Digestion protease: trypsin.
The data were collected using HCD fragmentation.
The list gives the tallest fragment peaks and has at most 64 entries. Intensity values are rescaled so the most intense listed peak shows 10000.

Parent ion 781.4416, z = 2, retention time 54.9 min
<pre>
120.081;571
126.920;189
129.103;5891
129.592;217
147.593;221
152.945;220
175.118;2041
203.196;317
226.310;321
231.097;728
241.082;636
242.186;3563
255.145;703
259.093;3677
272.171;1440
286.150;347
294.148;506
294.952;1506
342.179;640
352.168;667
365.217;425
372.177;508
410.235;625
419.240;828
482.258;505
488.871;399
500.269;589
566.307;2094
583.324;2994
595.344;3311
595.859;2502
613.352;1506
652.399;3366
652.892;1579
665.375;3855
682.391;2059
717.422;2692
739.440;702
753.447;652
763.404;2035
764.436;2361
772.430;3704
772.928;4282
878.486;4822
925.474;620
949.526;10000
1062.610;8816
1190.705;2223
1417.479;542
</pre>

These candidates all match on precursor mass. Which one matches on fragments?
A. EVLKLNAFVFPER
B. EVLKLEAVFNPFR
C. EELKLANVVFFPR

The answer is C. Series b and y, matched ions: 1 for A, 2 for B and 16 for C.

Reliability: firm, 99%
Marked peaks: 120.081 imm F, 175.118 y1, 231.097 a2, 241.082 b2-H2O, 242.186 internal LK, 255.145 y2-NH3, 259.093 b2, 272.171 y2, 372.177 b3, 419.240 y3, 482.258 b4-H2O, 500.269 b4, 566.307 y4, 595.344 b5-H2O, 595.859 y10^2, 613.352 b5, 652.399 y11^2, 665.375 y5, 764.436 y6, 772.430 parent-H2O^2, 772.928 parent-NH3^2, 878.486 y7, 949.526 y8, 1062.610 y9, 1190.705 y10